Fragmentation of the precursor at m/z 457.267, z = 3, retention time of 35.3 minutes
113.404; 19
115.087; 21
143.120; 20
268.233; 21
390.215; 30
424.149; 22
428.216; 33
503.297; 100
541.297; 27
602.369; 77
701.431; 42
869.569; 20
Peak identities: [(390.215, "y3"), (503.297, "y4"), (602.369, "y5"), (701.431, "y6"), (428.216, "b4"), (541.297, "b5")]
Best match: QGEILQVVLSQR
ID confidence: confident
Intensity explained: 71% | Bond coverage: 6 of 11 | Source protein: Anthranilate synthase component 1 (SAMN02745219_02008, A0A1M6HGA7) | Protein positions: 299-310 | Order not shown by the fragments: Q1-I4, S10-R12

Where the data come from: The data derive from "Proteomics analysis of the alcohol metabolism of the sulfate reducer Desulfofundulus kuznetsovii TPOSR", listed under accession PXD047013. Organism of origin: Desulfofundulus sp. TPOSR. Sample details: strain: TPOSR (DSM 110707); genome: GCF_011393055.1; material: cells; treatment: lactate (20 mM) as electron donor; time: mid-exponential phase. Proteolysis: trypsin. The peptide ions were fragmented by HCD; the mass spectrometer was Orbitrap Exploris 480.